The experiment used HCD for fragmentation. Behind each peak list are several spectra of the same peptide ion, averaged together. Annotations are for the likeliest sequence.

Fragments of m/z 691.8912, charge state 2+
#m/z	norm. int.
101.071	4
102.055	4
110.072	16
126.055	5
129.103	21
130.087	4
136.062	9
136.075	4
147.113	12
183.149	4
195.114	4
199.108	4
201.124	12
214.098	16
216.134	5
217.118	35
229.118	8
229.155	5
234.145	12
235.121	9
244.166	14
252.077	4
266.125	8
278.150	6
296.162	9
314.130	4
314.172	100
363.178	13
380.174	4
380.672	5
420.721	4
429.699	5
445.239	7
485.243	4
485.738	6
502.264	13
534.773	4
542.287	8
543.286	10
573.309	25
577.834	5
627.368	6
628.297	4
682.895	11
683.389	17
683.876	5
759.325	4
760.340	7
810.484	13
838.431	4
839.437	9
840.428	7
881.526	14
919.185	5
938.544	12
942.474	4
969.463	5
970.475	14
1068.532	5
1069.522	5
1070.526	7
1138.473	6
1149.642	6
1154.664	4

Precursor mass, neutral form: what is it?
From (m/z − 1.00728) × 2 we get 1381.768 Da.

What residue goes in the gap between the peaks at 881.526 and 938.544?
The gap equals 57.018 and corresponds to glycine (G), which has a residue mass of 57.021.

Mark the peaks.
- a1, 102.06
- y1-H2O, 129.10
- y1-NH3, 130.09
- y1, 147.11
- a2, 201.12
- y2-H2O, 216.13
- y2-NH3, 217.12
- b2, 229.12
- y2, 234.15
- y6-H2O^2+, 278.15
- y4, 445.24
- y5-NH3, 485.24
- y5, 502.26
- y11^2+, 577.83
- y12^2+, 627.37
- p-H2O^2+, 682.90
- p-NH3^2+, 683.39
- b7, 810.48
- b8, 881.53
- b9, 938.54
- b11, 1149.64
- y11, 1154.66

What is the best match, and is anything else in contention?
{"EVVNRLVAGPNSK": 0.99}

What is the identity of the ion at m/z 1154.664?
The peak at m/z 1154.664 is y11: the last 11 residues (VNRLVAGPNSK), charge 1+.

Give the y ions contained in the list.
y1, y2, y4, y5, y11 and y12.

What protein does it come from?
Ribosomal RNA small subunit methyltransferase A (rsmA, P06992), residues 143 to 155.